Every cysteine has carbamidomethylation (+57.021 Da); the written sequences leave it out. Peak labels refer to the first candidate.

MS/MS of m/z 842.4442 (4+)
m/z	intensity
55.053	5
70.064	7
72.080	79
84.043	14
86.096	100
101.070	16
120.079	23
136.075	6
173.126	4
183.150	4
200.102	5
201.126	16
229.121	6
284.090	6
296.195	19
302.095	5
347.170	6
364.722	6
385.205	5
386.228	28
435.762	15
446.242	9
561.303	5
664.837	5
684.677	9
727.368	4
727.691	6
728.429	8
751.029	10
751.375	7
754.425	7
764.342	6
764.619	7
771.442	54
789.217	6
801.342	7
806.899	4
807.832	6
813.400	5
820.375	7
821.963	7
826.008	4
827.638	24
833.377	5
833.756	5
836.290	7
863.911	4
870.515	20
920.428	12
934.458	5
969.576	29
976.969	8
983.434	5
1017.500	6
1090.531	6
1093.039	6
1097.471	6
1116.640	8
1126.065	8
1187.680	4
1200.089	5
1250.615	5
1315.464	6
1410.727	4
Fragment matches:
561.303,y4+
771.442,y6+ +PI
386.228,y6++
870.515,y7+ +V
435.762,y7++
969.576,y8+ +V
1116.640,y9+ +F
1187.680,y10+ +A
821.963,y14++
201.126,b2+ +IS
920.428,b17++
976.969,b18++ +L
1090.531,b20++ +VQ
1126.065,b21++ +A
754.425,y6-NH3+
296.195,b3-H2O+
1017.500,b19-H2O++
173.126,a2+
200.102,int. QA
302.095,int. EGD
347.170,int. QAF
385.205,int. GDLV
70.064,immonium P
72.080,immonium V
84.043,immonium E-H2O
86.096,immonium L/I
101.070,immonium Q
120.079,immonium F
Rank 1: ISIPDAERDALDIEEGDLVQAFVVPIK[+43.0058]QSR (low)
Measured neutral mass: 3365.748 Da

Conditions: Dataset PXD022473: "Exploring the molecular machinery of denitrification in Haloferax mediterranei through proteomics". Sample origin: Haloferax mediterranei ATCC 33500. Experimental condition: strain: R-4 (ATCC 33500); material: membrane fraction (detergent micelles); genotype: wild type; treatment: anaerobic with 50 mM nitrate (denitrifying); time: 6 days anaerobic incubation; medium: 20% salt water with 0.5% yeast extract; extract: Triton X-100 solubilised membrane proteins; method: reversed-phase peptide LC, positive ESI QTOF, Auto MS/MS. Digest: trypsin. Note that fragmentation was by CID.